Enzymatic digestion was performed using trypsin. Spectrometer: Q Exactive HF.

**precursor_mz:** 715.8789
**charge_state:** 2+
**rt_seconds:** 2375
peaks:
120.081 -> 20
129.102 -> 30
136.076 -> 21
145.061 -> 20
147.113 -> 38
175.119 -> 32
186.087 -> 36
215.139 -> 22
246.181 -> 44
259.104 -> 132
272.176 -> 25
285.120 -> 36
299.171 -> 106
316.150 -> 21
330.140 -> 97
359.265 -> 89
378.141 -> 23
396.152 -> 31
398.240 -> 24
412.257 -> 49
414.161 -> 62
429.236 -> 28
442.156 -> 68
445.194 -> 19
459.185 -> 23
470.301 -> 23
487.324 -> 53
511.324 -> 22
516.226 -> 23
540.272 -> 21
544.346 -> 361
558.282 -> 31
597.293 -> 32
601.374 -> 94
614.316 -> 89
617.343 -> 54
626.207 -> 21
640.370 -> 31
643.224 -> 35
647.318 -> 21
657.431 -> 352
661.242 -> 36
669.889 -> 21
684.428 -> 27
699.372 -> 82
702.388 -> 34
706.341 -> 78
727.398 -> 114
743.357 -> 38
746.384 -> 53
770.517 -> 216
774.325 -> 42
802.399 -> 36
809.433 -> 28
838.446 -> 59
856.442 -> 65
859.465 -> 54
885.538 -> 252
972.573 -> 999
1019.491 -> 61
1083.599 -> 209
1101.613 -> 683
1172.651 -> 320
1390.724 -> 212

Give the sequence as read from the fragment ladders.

Precursor record: m/z 715.8789 | charge 2+ | neutral mass 1429.743 Da.

Take water plus a proton (19.018) as the start and read the y series from the C-terminus:
y1 147.113: +128.095 = K
y2 246.181: +99.068 = V
y3 359.265: +113.084 = L/I
y4 487.324: +128.059 = Q
y5 544.346: +57.022 = G
y6 657.431: +113.085 = L/I
y7 770.517: +113.086 = L/I
y8 885.538: +115.021 = D
y9 972.573: +87.035 = S
y10 1101.613: +129.040 = E
y11 1172.651: +71.038 = A
From: last y ion; to: whole peptide (MH+); difference: 258.10 = maybe E + E

b-ion series, N-terminus onward, starting at 1.007 (a proton):
b2 145.061: +144.054 = a gap, perhaps G + S
b3 259.104: +114.043 = N
b4 330.140: +71.036 = A
b5 459.185: +129.045 = E
b7 661.242: +202.057 = a gap, perhaps D + S
b8 774.325: +113.083 = L/I

These singly charged ions give only part of the sequence: {144.054}NAESDLLGQLVK. Read L as L or I.

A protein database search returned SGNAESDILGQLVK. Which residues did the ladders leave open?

144.054: SG, 144.053 by calculation
Whole peptide: calculated 1429.741 Da, measured 1429.743.

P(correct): 99%
Explained peaks:
- y1, 147.113
- y2, 246.181
- y3, 359.265
- y4, 487.324
- y5, 544.346
- y6, 657.431
- y7, 770.517
- y8, 885.538
- y9, 972.573
- y10, 1101.613
- y11, 1172.651
- b2, 145.061
- b3, 259.104
- b4, 330.140
- b5, 459.185
- b7, 661.242
- b8, 774.325
- y1-H2O, 129.102
- y4-NH3, 470.301
- y10-H2O, 1083.599
- b5-NH3, 442.156
- NA internal, 186.087
- LGQ internal, 299.171
- SDI internal, 316.150
- GQLV internal, 398.240
- ILGQ internal, 412.257
- SDIL internal, 429.236
- ESDI internal, 445.194